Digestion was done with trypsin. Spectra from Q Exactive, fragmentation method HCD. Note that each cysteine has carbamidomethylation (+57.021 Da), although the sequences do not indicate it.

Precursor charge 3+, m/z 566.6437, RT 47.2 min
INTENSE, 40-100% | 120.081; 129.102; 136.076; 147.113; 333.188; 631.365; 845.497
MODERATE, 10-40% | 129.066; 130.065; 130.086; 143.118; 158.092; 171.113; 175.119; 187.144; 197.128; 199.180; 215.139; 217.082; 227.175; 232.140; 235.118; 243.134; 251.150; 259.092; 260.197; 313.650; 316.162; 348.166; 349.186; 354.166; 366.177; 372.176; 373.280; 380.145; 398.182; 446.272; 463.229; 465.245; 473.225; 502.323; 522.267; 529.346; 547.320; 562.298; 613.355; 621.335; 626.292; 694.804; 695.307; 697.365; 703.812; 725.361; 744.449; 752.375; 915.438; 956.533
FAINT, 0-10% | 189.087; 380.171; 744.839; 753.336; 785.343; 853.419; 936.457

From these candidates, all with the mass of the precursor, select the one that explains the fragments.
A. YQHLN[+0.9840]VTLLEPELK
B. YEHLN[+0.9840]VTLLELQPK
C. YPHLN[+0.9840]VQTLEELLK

(C)

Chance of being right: 0.98
Fragment ions:
| m/z | ion |
|---|---|
| 129.102 | y1-18 |
| 130.086 | y1-17 |
| 136.076 | Y immonium |
| 147.113 | y1 |
| 187.144 | y3^2 |
| 260.197 | y2 |
| 313.650 | b5^2 |
| 354.166 | internal-LEE-18 |
| 366.177 | internal-HLN[+0.9840] |
| 372.176 | internal-LEE |
| 373.280 | y3 |
| 380.171 | b3-18 |
| 398.182 | b3 |
| 463.229 | internal-PHLN[+0.9840] |
| 465.245 | internal-HLN[+0.9840]V |
| 473.225 | internal-TLEE |
| 502.323 | y4 |
| 562.298 | internal-PHLN[+0.9840]V |
| 613.355 | y5-18 |
| 626.292 | b5 |
| 631.365 | y5 |
| 697.365 | a6 |
| 725.361 | b6 |
| 744.449 | y6 |
| 845.497 | y7 |
| 853.419 | b7 |
| 936.457 | b8-18 |
| 956.533 | y8-17 |